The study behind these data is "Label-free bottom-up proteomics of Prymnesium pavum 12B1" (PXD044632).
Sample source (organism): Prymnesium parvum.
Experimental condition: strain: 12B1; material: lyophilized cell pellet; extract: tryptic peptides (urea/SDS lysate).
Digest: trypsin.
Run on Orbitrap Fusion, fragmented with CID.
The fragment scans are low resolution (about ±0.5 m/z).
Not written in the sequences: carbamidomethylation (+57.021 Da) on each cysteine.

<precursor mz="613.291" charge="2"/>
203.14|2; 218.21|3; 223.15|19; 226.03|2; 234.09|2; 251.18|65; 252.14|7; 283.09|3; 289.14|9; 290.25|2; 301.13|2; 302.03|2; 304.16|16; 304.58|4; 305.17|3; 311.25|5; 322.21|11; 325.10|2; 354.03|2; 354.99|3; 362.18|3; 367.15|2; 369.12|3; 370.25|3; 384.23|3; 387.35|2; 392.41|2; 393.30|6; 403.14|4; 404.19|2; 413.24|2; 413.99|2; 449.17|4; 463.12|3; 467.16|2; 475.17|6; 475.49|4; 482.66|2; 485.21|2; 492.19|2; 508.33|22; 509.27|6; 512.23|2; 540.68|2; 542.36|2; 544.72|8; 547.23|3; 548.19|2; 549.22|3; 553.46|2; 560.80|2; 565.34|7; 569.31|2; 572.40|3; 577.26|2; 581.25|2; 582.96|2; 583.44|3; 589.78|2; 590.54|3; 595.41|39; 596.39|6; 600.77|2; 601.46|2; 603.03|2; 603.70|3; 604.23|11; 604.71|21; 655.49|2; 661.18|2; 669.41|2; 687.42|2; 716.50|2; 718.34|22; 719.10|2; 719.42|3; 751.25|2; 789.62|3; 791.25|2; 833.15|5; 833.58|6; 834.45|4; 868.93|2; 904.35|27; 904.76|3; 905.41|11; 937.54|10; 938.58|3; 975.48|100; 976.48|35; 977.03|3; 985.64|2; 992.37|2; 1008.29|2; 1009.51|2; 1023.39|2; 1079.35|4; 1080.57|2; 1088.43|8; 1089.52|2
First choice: HLAADGGEADAAK
Confidence: 0.99
Modifications: none
Calculated mass: 1224.5735 Da
Intensity explained: 56%
Cleavages seen: 8 of 12
Protein: Amidohydrolase-related domain-containing protein (AB1Y20_002009, A0AB34J883)
Location: 219-231
Taxon: Prymnesium parvum
Neutral mass: 1224.567 Da
Residues whose order the peaks leave open: H1-L2, G7-E8, A9-D10, A12-K13
Fragment matches: y2 218.21 | a2 223.15 | b2 251.18 | y3 289.14 | b3-H2O 304.16 | b3 322.21 | b4 393.30 | y5 475.17 | b5 508.33 | b5 iso1 509.27 | b6-H2O 547.23 | b6 565.34 | y8 718.34 | y10 904.35 | b10 937.54 | b10 iso1 938.58 | y11 975.48 | y11 iso1 976.48